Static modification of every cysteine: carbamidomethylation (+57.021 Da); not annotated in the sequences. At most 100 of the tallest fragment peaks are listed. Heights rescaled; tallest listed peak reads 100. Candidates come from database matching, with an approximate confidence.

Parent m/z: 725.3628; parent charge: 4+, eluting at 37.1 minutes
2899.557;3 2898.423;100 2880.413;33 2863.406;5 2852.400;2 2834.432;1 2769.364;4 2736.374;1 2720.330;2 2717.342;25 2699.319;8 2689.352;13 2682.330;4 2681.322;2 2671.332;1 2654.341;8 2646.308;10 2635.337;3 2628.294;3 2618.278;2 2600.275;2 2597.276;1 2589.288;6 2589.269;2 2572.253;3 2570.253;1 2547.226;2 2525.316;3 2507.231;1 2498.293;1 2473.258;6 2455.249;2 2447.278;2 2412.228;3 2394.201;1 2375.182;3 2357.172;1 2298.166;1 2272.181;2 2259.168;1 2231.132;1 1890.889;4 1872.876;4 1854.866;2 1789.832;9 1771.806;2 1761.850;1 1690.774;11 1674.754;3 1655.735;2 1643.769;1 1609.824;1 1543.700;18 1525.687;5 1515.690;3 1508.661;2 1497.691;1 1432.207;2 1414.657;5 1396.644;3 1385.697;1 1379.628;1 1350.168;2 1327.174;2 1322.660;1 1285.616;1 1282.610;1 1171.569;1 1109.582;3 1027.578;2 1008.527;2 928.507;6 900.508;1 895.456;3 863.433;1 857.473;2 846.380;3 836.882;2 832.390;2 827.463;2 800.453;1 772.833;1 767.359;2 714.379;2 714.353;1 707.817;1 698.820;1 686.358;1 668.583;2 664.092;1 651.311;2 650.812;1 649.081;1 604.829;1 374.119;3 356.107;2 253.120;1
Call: EDEINKRTNAENEFVTIKKDVDGAY
Probability: 99%
PTMs: none
Calculated monoisotopic mass: 2897.4043 Da
Matched intensity: 67%
Bonds covered: 18 of 24
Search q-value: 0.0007
Protein match: Keratin, type II cytoskeletal 1 (KRT1, P04264)
Position in protein: 271-295
Taxon: Homo sapiens
Order taken from the database: K6-A10, K19-D20, V21-D22
Peak assignments:
253.120  y2
356.107  b3-H2O
374.119  b3
604.829  y11++
650.812  b11++
651.311  b11++ M+1
698.820  b12-H2O++
767.359  y7
836.882  b14-H2O++
895.456  y8
1008.527  y9
1109.582  y10
1171.569  b10
1282.610  b11-H2O
1350.168  b24-H2O++
1396.644  b12-H2O
1414.657  b12
1525.687  b13-H2O
1543.700  b13
1690.774  b14
1761.850  a15
1771.806  b15-H2O
1789.832  b15
1872.876  b16-H2O
1890.889  b16
2298.166  y20
2357.172  b20-H2O
2375.182  b20
2394.201  y21-H2O
2412.228  y21
2525.316  y22
2572.253  b22-NH3
2589.288  b22
2628.294  b23-H2O
2646.308  b23
2654.341  y23
2689.352  a24
2699.319  b24-H2O
2717.342  b24
2769.364  y24
2898.423  precursor

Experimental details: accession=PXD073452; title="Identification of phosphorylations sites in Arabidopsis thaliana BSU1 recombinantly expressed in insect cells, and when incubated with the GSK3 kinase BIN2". The sample was obtained from Arabidopsis thaliana. Digestion: chymotrypsin.